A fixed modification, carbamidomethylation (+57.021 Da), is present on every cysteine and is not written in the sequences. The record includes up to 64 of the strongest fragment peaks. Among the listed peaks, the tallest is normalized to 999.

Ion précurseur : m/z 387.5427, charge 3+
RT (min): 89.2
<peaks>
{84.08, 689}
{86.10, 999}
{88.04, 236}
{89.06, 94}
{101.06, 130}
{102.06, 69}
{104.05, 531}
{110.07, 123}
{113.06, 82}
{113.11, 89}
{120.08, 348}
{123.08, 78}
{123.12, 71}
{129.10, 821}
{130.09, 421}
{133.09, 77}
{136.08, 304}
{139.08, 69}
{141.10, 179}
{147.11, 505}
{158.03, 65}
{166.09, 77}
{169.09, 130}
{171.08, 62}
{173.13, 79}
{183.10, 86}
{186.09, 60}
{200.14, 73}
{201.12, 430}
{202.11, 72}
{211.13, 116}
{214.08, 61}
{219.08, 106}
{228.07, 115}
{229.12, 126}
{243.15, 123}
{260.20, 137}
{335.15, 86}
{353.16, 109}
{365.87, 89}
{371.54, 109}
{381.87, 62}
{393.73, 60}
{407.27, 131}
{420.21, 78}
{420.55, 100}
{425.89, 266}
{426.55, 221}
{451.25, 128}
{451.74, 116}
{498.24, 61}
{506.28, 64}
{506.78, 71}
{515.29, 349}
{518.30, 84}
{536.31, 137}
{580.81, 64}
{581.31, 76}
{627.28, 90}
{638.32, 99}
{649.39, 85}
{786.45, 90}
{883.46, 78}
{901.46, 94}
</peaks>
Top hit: MKDHLEFLK
Match confidence: 0.99
Monoisotopic mass: 1159.6060 Da | Error: +0.3 ppm | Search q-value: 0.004 | From protein: 5'-3' exoribonuclease 1 (XRN1, P22147) | Residues: 426-434 | Species: Saccharomyces cerevisiae | Precursor neutral mass: 1159.606 Da | Cleavage: one end was not made by the enzyme | Residues whose order the peaks leave open: none
Identified fragments: 86.10 is immonium L/I, 129.10 is y1-H2O, 84.08 is immonium K-NH3, 104.05 is immonium M, 147.11 is y1, 130.09 is y1-NH3, 515.29 is y8++, 120.08 is immonium F, 88.04 is immonium D, 260.20 is y2, 536.31 is y4, 407.27 is y3, 451.25 is y7++, 110.07 is immonium H, 786.45 is y6, 649.39 is y5, 518.30 is y4-H2O, 883.46 is y7-H2O, 581.31 is precursor++ isotope, 506.78 is y8-NH3++, 102.06 is immonium E, 506.28 is y8-H2O++, 580.81 is precursor++, 381.87 is precursor-NH3+++, 393.73 is y6++

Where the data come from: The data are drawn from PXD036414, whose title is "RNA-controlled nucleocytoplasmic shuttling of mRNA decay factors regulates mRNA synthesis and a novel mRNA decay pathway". The sample was obtained from Saccharomyces cerevisiae. Enzymatic digestion was performed using trypsin. Recorded with HCD fragmentation (instrument: Q Exactive).